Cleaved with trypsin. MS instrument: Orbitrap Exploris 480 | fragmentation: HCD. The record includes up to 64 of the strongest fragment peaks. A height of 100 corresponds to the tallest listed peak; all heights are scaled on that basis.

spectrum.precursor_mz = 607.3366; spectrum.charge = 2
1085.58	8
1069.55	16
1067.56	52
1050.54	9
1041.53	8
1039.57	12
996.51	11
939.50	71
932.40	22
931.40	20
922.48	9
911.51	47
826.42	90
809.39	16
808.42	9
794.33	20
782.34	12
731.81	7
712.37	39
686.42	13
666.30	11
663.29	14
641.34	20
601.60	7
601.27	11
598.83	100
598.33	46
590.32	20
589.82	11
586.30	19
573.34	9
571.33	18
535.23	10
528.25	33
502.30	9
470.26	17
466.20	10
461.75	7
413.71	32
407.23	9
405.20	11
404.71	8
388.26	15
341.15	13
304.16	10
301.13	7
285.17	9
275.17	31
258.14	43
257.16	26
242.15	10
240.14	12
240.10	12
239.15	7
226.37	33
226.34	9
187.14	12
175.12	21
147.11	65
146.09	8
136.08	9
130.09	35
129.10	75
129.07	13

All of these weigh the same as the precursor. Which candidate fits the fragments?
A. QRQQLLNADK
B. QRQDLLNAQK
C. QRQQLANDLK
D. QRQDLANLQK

Answer: D

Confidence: secure, 99%
Matched peaks:
| m/z | ion |
|---|---|
| 147.11 | y1 |
| 275.17 | y2 |
| 388.26 | y3 |
| 502.30 | y4 |
| 573.34 | y5 |
| 686.42 | y6 |
| 285.17 | b2 |
| 528.25 | b4 |
| 641.34 | b5 |
| 712.37 | b6 |
| 826.42 | b7 |
| 413.71 | b7^2+ |
| 939.50 | b8 |
| 470.26 | b8^2+ |
| 1067.56 | b9 |
| 129.10 | y1-H2O |
| 130.09 | y1-NH3 |
| 257.16 | y2-H2O |
| 258.14 | y2-NH3 |
| 809.39 | b7-NH3 |
| 404.71 | b7-H2O^2+ |
| 922.48 | b8-NH3 |
| 1050.54 | b9-NH3 |
| 911.51 | a8 |
| 1039.57 | a9 |
| 598.33 | prec-H2O^2+ |
| 598.83 | prec-NH3^2+ |
| 242.15 | int LQ |